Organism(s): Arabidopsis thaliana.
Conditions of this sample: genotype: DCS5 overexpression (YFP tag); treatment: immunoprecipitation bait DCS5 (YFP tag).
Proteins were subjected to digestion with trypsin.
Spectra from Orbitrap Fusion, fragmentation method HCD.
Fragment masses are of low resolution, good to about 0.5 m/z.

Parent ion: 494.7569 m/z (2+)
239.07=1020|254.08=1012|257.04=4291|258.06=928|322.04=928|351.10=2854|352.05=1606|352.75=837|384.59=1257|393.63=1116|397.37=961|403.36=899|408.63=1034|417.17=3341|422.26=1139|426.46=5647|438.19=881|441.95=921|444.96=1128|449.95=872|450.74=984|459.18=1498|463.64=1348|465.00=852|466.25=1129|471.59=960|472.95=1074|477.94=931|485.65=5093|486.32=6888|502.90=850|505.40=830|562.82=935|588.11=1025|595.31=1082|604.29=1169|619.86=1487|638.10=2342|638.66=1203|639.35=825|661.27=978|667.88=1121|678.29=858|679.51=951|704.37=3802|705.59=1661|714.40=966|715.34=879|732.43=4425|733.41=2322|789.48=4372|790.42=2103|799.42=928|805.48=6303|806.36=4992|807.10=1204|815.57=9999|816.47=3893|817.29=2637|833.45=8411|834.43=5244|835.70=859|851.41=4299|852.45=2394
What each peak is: y2 (257.04); y9 (851.41); y9^2 (426.46); b3 (351.10); b6 (604.29); b7 (661.27); b8 (732.43); b9 (833.45); y2-H2O (239.07); b9^2 or y9-H2O^2 (417.17); precursor-H2O^2 (485.65); b8+i (733.41); b9+i (834.43); y9+i (852.45)
Sequence: HGRPGVGATH
Assignment confidence: 99%
Modifications: none | Chemical formula: C41H65N17O12 | Monoisotopic mass: 987.4999 Da | Precursor mass error: -0.6 ppm | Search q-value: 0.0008 | Observed mass: 987.499 Da